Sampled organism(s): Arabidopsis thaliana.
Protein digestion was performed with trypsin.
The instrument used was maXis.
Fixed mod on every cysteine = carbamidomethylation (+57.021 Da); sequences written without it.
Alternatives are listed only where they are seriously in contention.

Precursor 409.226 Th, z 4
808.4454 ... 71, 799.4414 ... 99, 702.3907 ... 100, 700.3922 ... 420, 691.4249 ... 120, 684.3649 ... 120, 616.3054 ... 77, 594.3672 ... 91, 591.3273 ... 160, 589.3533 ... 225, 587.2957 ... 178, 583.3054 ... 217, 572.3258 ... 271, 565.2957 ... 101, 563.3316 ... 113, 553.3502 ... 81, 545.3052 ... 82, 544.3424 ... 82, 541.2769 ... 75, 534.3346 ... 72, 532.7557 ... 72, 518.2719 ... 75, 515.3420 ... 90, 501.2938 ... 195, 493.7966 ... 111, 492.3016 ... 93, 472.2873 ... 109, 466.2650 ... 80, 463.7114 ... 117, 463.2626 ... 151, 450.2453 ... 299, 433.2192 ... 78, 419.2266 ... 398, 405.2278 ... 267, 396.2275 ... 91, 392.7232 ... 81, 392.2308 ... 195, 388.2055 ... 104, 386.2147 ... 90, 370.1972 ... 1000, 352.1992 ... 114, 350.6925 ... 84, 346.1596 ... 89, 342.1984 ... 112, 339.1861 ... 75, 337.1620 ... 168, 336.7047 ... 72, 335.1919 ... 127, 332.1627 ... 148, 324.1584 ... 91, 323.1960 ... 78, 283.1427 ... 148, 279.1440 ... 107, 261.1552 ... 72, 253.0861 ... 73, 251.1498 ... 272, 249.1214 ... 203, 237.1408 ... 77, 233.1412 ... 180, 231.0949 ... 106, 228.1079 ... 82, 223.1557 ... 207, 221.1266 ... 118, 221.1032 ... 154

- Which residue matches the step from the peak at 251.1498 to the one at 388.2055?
  For a gap of 137.0557, the match is histidine (H), with residue mass 137.0589.

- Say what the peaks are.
  335.1919,y3
583.3054,y5
684.3649,y6
251.1498,b2
388.2055,b3
501.2938,b4
572.3258,b5
700.3922,b6
350.6925,b6++
419.2266,b7++
565.2957,y5-H2O
233.1412,b2-H2O
370.1972,b3-H2O
223.1557,a2
337.1620,internal-AQH
352.1992,internal-HLT
450.2453,internal-HLAQ

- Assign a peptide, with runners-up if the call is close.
  HIHLAQHLTTFTSK
Posterior probability: 99%

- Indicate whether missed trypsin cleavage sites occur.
  None were missed.

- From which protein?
  Vacuolar protein-sorting-associated protein 33 homolog (VPS33, Q94KJ7), residues 342 to 355; it is shared, with other genes numbering 2.